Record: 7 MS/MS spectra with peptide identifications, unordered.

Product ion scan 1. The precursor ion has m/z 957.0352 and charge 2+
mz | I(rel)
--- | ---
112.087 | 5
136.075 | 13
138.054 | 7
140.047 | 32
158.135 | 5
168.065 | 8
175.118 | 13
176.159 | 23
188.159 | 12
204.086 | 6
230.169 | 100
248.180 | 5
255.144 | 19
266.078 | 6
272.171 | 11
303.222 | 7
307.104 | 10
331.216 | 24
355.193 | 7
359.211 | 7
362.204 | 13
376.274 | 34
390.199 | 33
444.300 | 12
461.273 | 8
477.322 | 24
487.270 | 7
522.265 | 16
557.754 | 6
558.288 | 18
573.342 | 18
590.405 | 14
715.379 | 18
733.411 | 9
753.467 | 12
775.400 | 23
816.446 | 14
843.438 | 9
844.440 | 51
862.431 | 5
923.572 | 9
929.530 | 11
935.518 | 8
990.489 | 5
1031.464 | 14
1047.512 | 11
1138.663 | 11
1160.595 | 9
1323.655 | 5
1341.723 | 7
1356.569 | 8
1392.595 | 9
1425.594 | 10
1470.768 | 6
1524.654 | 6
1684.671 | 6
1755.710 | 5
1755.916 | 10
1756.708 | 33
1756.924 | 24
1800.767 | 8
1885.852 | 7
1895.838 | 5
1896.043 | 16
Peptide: (+229.16)-TLESDSQGLYLTK(+229.16)
Assignment confidence: secure, 99%
PTMs: a TMT 6/10/11-plex tag on the N-terminus and a TMT 6/10/11-plex tag on K13 | Theoretical neutral mass: 1912.0559 Da | Intensity explained: 37% | Order not shown by the fragments: S4-D5
Labelled peaks: [(376.27, "y1"), (477.32, "y2"), (590.41, "y3"), (753.47, "y4"), (923.57, "y6"), (1138.66, "y8"), (331.22, "b1"), (444.30, "b2"), (573.34, "b3"), (775.40, "b5"), (862.43, "b6"), (990.49, "b7"), (1047.51, "b8"), (1160.60, "b9"), (1323.66, "b10"), (303.22, "a1"), (136.08, "imm. Y"), (230.17, "tag ion")]

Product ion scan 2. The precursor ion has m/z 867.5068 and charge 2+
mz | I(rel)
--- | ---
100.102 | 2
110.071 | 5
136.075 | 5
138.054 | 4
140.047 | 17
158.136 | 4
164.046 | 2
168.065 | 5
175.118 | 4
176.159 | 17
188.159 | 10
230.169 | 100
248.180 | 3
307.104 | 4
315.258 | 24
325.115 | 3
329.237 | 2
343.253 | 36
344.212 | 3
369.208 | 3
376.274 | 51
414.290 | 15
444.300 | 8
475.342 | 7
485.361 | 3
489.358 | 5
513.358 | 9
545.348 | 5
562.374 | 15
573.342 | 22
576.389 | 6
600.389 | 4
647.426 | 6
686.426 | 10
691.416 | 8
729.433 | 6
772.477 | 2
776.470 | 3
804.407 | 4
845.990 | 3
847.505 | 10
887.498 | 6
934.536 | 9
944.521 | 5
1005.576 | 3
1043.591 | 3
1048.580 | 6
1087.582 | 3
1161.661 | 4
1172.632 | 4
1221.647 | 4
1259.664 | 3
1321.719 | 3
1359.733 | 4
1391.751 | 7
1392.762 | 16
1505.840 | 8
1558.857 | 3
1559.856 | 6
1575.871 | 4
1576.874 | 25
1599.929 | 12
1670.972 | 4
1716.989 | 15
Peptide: (+229.16)-ITELNSGVESVK(+229.16)
Assignment confidence: secure, 99%
PTMs: a TMT 6/10/11-plex tag on the N-terminus and a TMT 6/10/11-plex tag on K12 | Theoretical neutral mass: 1732.9977 Da | Intensity explained: 56% | Order not shown by the fragments: none
Labelled peaks: [(376.27, "y1"), (475.34, "y2"), (562.37, "y3"), (691.42, "y4"), (847.51, "y6"), (934.54, "y7"), (1048.58, "y8"), (1161.66, "y9"), (1391.75, "y11"), (343.25, "b1"), (444.30, "b2"), (573.34, "b3"), (686.43, "b4"), (887.50, "b6"), (944.52, "b7"), (1043.59, "b8"), (1172.63, "b9"), (1259.66, "b10"), (772.48, "y5-H2O"), (315.26, "a1"), (545.35, "a3"), (230.17, "tag ion")]

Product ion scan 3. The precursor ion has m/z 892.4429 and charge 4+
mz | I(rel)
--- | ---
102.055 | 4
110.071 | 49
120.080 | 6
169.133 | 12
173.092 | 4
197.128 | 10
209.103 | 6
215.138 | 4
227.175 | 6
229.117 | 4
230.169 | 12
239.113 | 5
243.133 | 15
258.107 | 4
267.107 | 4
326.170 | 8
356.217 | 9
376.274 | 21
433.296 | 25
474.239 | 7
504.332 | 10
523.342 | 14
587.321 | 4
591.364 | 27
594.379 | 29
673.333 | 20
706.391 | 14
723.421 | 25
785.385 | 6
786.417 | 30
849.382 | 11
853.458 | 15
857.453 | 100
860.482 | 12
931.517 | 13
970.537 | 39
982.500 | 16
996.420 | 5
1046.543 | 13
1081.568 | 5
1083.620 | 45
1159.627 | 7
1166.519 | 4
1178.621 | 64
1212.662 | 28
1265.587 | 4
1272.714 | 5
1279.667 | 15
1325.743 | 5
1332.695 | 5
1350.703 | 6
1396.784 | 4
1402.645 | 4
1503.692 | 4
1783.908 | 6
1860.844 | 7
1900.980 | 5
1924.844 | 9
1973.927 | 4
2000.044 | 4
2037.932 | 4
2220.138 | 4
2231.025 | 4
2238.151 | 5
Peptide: (+229.16)-EDLM(+15.99)DM(+15.99)FSVHTVEEIQELLDAHEAFK(+229.16)
Assignment confidence: secure, 99%
PTMs: a TMT 6/10/11-plex tag on the N-terminus, oxidation on M4, oxidation on M6 and a TMT 6/10/11-plex tag on K26 | Theoretical neutral mass: 3565.7362 Da | Intensity explained: 37% | Order not shown by the fragments: E1-D2, M4-D5, F7-V9, H10-T11, Q16-E17
Labelled peaks: [(376.27, "y1"), (523.34, "y2"), (594.38, "y3"), (723.42, "y4"), (860.48, "y5"), (931.52, "y6"), (1046.54, "y7"), (1159.63, "y8"), (1272.71, "y9"), (1900.98, "y14"), (2000.04, "y15"), (2238.15, "y17"), (474.24, "b2"), (587.32, "b3"), (849.38, "b5"), (996.42, "b6"), (1924.84, "b14"), (2037.93, "b15"), (706.39, "y4-NH3"), (2220.14, "y17-H2O"), (785.39, "b5-CH4SO"), (1166.52, "b8-CH4SO"), (1265.59, "b9-CH4SO"), (1402.65, "b10-CH4SO"), (1503.69, "b11-CH4SO"), (1860.84, "b14-CH4SO"), (1973.93, "b15-CH4SO"), (2231.03, "b17-CH4SO"), (356.22, "ELL internal"), (102.06, "imm. E"), (110.07, "imm. H"), (120.08, "imm. F"), (230.17, "tag ion")]

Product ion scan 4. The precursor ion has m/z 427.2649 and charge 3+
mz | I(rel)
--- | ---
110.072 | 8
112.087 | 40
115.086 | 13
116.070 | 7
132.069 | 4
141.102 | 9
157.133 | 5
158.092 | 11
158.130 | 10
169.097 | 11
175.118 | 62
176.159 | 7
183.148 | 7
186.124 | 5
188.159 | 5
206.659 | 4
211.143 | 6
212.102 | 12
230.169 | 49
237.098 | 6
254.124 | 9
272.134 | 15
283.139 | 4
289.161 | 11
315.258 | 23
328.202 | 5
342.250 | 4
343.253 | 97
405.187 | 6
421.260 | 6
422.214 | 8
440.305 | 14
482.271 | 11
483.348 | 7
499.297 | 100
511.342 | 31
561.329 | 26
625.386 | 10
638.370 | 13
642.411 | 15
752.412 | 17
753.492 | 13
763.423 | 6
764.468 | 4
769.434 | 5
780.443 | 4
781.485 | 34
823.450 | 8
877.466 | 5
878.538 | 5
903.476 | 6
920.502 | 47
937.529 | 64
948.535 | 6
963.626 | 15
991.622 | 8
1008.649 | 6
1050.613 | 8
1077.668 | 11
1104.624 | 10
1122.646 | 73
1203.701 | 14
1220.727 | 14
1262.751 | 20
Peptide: (+229.16)-LPANRPLNR
Assignment confidence: secure, 99%
PTMs: a TMT 6/10/11-plex tag on the N-terminus | Theoretical neutral mass: 1278.7723 Da | Intensity explained: 69% | Order not shown by the fragments: none
Labelled peaks: [(175.12, "y1"), (289.16, "y2"), (499.30, "y4"), (328.20, "y5²⁺"), (769.43, "y6"), (937.53, "y8"), (343.25, "b1"), (440.31, "b2"), (511.34, "b3"), (625.39, "b4"), (781.49, "b5"), (878.54, "b6"), (991.62, "b7"), (158.09, "y1-NH3"), (272.13, "y2-NH3"), (482.27, "y4-NH3"), (638.37, "y5-NH3"), (752.41, "y6-NH3"), (823.45, "y7-NH3"), (920.50, "y8-NH3"), (315.26, "a1"), (483.35, "a3"), (753.49, "a5"), (963.63, "a7"), (421.26, "precursor-H2O³⁺"), (141.10, "PA-CO internal"), (169.10, "PA internal"), (183.15, "PL-CO internal"), (211.14, "PL internal"), (283.14, "PAN internal"), (112.09, "imm. R-NH3"), (230.17, "tag ion")]

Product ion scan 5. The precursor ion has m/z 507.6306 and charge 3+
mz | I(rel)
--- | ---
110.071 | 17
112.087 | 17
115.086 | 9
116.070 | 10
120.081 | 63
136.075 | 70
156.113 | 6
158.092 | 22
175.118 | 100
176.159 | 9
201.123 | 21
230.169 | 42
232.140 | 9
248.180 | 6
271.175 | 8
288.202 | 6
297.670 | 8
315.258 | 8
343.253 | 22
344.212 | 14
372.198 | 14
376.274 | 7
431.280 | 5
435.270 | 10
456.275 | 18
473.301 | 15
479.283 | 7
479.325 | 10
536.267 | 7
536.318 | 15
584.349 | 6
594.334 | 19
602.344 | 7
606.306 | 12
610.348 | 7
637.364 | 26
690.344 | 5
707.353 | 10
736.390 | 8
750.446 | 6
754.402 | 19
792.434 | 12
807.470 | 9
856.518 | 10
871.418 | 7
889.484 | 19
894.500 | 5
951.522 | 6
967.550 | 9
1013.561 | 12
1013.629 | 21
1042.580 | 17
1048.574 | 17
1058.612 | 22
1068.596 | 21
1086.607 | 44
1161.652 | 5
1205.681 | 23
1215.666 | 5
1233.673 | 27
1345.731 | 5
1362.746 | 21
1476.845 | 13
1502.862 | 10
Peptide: (+229.16)-SRPGSGLTTFIR
Assignment confidence: secure, 99%
PTMs: a TMT 6/10/11-plex tag on the N-terminus | Theoretical neutral mass: 1519.8674 Da | Intensity explained: 56% | Order not shown by the fragments: S1-R2
Labelled peaks: [(175.12, "y1"), (288.20, "y2"), (435.27, "y3"), (536.32, "y4"), (637.36, "y5"), (750.45, "y6"), (807.47, "y7"), (894.50, "y8"), (951.52, "y9"), (1048.57, "y10"), (473.30, "b2"), (1086.61, "b9"), (1233.67, "b10"), (158.09, "y1-NH3"), (271.18, "y2-NH3"), (594.33, "y11-NH3²⁺"), (456.28, "b2-NH3"), (610.35, "b4-NH3"), (754.40, "b6-NH3"), (967.55, "b8-H2O"), (1068.60, "b9-H2O"), (1215.67, "b10-H2O"), (1058.61, "a9"), (1205.68, "a10"), (112.09, "imm. R-NH3"), (120.08, "imm. F"), (230.17, "tag ion")]

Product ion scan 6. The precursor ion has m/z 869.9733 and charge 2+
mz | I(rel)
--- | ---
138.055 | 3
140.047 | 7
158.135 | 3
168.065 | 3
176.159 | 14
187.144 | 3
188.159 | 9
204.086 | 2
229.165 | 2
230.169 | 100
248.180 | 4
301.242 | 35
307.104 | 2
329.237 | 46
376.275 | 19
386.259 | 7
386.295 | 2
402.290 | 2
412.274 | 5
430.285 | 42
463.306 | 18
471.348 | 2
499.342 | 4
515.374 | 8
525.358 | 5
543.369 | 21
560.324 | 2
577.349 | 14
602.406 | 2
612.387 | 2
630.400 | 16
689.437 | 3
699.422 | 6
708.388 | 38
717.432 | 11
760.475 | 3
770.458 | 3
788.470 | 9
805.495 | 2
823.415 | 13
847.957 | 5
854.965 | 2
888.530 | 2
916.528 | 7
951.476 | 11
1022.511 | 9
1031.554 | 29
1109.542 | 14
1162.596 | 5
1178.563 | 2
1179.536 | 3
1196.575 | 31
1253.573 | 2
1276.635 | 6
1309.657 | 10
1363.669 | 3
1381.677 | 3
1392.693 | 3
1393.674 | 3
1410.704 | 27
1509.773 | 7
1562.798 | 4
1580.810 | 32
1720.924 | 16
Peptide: (+229.16)-VTISSAQDMNSK(+229.16)
Assignment confidence: secure, 99%
PTMs: a TMT 6/10/11-plex tag on the N-terminus and a TMT 6/10/11-plex tag on K12 | Theoretical neutral mass: 1737.9337 Da | Intensity explained: 80% | Order not shown by the fragments: none
Labelled peaks: [(376.28, "y1"), (463.31, "y2"), (577.35, "y3"), (708.39, "y4"), (823.42, "y5"), (951.48, "y6"), (1022.51, "y7"), (1109.54, "y8"), (1196.58, "y9"), (1309.66, "y10"), (1410.70, "y11"), (329.24, "b1"), (430.29, "b2"), (543.37, "b3"), (630.40, "b4"), (717.43, "b5"), (788.47, "b6"), (916.53, "b7"), (1031.55, "b8"), (1162.60, "b9"), (1276.64, "b10"), (1363.67, "b11"), (560.32, "y3-NH3"), (1178.56, "y9-H2O"), (1392.69, "y11-H2O"), (1393.67, "y11-NH3"), (412.27, "b2-H2O"), (525.36, "b3-H2O"), (612.39, "b4-H2O"), (699.42, "b5-H2O"), (770.46, "b6-H2O"), (301.24, "a1"), (402.29, "a2"), (515.37, "a3"), (602.41, "a4"), (689.44, "a5"), (760.48, "a6"), (888.53, "a7"), (230.17, "tag ion")]

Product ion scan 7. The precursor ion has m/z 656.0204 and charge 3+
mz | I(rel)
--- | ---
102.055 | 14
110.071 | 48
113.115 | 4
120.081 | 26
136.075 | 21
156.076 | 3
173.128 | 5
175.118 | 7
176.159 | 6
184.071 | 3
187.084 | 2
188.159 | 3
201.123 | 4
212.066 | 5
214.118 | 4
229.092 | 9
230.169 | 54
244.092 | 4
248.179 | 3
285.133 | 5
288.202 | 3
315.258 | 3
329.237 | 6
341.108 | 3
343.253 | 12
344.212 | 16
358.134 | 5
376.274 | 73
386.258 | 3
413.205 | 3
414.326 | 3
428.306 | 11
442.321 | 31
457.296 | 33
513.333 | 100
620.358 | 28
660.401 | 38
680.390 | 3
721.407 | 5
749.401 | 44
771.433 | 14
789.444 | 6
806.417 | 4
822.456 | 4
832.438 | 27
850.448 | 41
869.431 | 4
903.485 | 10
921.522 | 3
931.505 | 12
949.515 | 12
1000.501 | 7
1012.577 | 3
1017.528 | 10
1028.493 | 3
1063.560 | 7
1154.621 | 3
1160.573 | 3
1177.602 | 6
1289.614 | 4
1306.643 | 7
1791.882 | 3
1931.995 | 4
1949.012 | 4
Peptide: (+229.16)-NIYETVNNEFHK(+229.16)
Assignment confidence: secure, 99%
PTMs: a TMT 6/10/11-plex tag on the N-terminus and a TMT 6/10/11-plex tag on K12 | Theoretical neutral mass: 1965.0362 Da | Intensity explained: 83% | Order not shown by the fragments: none
Labelled peaks: [(376.27, "y1"), (513.33, "y2"), (660.40, "y3"), (789.44, "y4"), (903.49, "y5"), (1017.53, "y6"), (344.21, "b1"), (457.30, "b2"), (620.36, "b3"), (749.40, "b4"), (850.45, "b5"), (949.52, "b6"), (1063.56, "b7"), (1177.60, "b8"), (1306.64, "b9"), (771.43, "y4-H2O"), (1000.50, "y6-NH3"), (832.44, "b5-H2O"), (931.51, "b6-H2O"), (1160.57, "b8-NH3"), (1289.61, "b9-NH3"), (721.41, "a4"), (822.46, "a5"), (921.52, "a6"), (173.13, "TV-CO internal"), (201.12, "TV internal"), (214.12, "VN internal"), (229.09, "NN internal"), (244.09, "NE internal"), (285.13, "FH internal"), (358.13, "NNE internal"), (102.06, "imm. E"), (110.07, "imm. H"), (120.08, "imm. F"), (136.08, "imm. Y"), (230.17, "tag ion")]

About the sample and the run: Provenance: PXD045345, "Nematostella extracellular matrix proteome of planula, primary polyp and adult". Taxonomy: Nematostella vectensis. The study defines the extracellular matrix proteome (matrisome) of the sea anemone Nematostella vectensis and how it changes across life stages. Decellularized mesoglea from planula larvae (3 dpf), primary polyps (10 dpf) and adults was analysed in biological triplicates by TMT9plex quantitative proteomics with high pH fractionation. Digestion: trypsin. Recorded on Q Exactive.